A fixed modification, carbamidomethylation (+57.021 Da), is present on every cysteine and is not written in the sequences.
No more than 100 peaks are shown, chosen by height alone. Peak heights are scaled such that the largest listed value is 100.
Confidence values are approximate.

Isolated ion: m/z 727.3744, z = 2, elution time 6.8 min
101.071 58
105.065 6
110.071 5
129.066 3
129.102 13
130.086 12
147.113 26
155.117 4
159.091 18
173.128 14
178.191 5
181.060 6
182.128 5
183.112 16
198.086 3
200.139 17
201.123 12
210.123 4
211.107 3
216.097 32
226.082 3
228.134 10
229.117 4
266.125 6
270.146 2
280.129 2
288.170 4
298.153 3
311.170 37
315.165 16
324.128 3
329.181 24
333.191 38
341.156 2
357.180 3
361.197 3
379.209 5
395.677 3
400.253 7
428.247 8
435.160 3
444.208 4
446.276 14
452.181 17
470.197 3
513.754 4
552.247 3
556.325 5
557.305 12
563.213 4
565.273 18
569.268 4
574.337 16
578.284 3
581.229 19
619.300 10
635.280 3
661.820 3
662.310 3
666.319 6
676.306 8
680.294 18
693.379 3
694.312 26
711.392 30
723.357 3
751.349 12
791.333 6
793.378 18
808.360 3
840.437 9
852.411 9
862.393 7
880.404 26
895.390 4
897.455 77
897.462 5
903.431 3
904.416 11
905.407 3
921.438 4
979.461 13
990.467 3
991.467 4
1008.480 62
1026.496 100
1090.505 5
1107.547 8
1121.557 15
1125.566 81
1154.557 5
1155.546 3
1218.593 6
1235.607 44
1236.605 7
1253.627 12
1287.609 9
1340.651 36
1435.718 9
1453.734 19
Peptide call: LSQVEGEHQLWK [very strong]
Modified residues: none
Bonds covered: 11 of 11
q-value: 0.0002
Observed mass: 1452.734 Da
Residues whose order the peaks leave open: none
Ions assigned:
y1	147.113
y2	333.191
y3	446.276
y4	574.337
y5	711.392
y6	840.437
y7	897.455
y8	1026.496
y8^2+	513.754
y9	1125.566
y10	1253.627
y11	1340.651
b2	201.123
b3	329.181
b4	428.247
b8	880.404
b9	1008.480
b10	1121.557
y1-18	129.102
y1-17	130.086
y4-18	556.325
y4-17	557.305
y9-18	1107.547
y10-18	1235.607
y11-18^2+	661.820
b2-18	183.112
b3-18	311.170
b9-18	990.467
a2	173.128
a4	400.253
precursor	1453.734
internal SQ-18	198.086
internal QV-28	200.139
internal VE-18	211.107
internal SQ	216.097
internal QV	228.134
internal VE	229.117
internal HQ	266.125
internal SQV	315.165
internal GEH	324.128
internal HQL	379.209
internal SQVE	444.208
imm Q	101.071
imm H	110.071
imm W	159.091
b9-18 13C	991.467
y10-18 13C	1236.605

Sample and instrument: Sample conditions: material: cells. The protease used was trypsin. Instrument | Orbitrap Fusion Lumos.